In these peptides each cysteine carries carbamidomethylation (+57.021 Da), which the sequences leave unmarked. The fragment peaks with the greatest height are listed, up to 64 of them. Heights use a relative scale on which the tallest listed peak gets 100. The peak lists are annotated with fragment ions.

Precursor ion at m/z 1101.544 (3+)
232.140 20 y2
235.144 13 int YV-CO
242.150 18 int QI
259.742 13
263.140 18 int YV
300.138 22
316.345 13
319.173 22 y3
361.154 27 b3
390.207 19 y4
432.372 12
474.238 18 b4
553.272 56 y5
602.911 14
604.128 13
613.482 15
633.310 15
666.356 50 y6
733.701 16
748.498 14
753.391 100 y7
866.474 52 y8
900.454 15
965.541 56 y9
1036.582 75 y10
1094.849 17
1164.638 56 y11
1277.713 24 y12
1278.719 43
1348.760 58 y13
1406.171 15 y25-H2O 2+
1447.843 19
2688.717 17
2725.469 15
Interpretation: MTQIMFETFTM(+15.99)PAM(+15.99)YVAIQAVLSLYASGR (40%); MTQIM(+15.99)FETFTM(+15.99)PAMYVAIQAVLSLYASGR (30%); MTQIM(+15.99)FETFTMPAM(+15.99)YVAIQAVLSLYASGR (25%)
The doubt is over which residue is modified.

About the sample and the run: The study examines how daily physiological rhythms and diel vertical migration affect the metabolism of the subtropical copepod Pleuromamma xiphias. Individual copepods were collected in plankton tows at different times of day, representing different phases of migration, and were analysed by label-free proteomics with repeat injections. The sample: organism: Pleuromamma xiphias; material: whole body (single copepod); setting: open ocean, subtropical Atlantic, plankton tow. Proteolysis: trypsin. Acquired on Q Exactive with HCD.